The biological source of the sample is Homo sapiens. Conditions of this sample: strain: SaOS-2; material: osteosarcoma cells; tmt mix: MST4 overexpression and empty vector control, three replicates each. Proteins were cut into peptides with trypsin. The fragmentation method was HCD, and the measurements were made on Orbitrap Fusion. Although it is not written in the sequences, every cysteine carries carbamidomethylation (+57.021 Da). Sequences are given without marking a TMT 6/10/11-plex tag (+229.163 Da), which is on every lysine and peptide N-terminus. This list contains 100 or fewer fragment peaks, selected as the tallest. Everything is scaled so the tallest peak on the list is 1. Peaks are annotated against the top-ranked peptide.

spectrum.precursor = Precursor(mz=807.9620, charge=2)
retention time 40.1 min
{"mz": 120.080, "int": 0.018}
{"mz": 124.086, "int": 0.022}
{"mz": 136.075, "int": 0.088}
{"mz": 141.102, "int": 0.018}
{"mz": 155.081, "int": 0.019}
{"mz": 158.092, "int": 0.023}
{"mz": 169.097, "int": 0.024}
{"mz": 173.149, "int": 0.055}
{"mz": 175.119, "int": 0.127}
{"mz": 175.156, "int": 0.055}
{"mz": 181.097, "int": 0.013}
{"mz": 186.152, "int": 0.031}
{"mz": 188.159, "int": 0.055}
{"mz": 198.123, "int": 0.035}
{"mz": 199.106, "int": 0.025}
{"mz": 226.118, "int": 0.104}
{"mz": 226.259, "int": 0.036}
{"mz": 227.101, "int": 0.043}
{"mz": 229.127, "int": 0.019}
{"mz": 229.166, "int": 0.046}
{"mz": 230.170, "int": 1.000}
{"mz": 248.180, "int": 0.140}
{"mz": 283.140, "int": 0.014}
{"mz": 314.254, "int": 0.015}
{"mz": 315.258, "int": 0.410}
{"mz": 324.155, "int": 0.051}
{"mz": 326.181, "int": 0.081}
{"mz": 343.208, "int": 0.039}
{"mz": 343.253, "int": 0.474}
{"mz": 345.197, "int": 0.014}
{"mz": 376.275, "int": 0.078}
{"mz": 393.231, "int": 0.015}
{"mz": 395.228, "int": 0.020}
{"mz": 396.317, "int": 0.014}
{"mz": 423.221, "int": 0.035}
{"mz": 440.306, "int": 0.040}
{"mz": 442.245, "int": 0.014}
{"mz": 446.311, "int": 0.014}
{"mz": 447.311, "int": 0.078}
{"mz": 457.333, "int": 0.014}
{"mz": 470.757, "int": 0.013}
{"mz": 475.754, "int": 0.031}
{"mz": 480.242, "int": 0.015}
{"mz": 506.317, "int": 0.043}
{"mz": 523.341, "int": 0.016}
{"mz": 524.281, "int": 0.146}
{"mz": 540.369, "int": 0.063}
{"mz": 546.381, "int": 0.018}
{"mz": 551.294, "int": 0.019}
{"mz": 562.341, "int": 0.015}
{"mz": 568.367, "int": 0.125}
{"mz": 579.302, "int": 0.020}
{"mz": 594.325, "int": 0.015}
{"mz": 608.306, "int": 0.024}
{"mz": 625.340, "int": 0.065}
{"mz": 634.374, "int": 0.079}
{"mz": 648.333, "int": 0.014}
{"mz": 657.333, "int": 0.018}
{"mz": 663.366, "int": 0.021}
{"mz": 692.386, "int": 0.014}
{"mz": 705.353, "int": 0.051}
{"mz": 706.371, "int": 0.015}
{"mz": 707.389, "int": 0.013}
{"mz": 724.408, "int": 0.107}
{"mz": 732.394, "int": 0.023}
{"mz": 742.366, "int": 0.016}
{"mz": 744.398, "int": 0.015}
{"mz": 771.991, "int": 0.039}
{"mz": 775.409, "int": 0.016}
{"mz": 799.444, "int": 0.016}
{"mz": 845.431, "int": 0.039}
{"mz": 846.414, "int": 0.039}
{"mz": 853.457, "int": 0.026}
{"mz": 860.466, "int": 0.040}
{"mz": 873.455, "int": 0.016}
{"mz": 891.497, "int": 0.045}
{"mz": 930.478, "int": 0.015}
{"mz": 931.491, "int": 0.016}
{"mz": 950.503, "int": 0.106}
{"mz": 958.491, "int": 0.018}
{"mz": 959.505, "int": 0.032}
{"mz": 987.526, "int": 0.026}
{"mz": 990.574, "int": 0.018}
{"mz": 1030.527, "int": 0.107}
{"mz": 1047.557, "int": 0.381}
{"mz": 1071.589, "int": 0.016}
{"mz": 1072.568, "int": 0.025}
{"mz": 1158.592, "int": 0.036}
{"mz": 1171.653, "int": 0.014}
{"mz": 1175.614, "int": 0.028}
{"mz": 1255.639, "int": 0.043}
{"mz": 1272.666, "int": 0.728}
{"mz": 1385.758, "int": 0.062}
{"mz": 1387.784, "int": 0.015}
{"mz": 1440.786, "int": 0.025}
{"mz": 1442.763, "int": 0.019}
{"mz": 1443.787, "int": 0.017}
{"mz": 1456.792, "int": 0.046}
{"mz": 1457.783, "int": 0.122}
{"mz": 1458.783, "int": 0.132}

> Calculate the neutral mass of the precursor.
The neutral mass is 1613.909 Da, from (m/z − 1.00728) × 2.

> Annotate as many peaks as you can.
141.102: int. PA-CO | 155.081: int. GP | 158.092: y1-NH3 | 169.097: int. PA | 175.119: y1 | 198.123: int. PQ-CO | 199.106: int. PE-CO | 226.118: int. PQ | 227.101: int. PE | 229.127: y2-NH3 | 230.170: cleaved tag | 283.140: int. GPQ | 315.258: a1 | 324.155: int. PPE | 326.181: y3-NH3 | 343.208: y3 | 343.253: b1 | 423.221: int. PPEV | 440.306: b2 | 475.754: y9++ | 480.242: int. PPEVG | 524.281: y10++ | 540.369: a3 | 551.294: y5-NH3 | 568.367: b3 | 579.302: y11-H2O++ | 608.306: int. PEVGPQ | 625.340: y6 | 648.333: int. PQPPEV | 724.408: y7 | 799.444: precursor-NH3++ | 853.457: y8 | 950.503: y9 | 990.574: b7 | 1030.527: y10-NH3 | 1047.557: y10 | 1158.592: y11-NH3 | 1175.614: y11 | 1255.639: y12-NH3 | 1272.666: y12

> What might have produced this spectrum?
LPQPPEVGPQPAR
How sure: very high, 99%

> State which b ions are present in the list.
b1, b2, b3 and b7.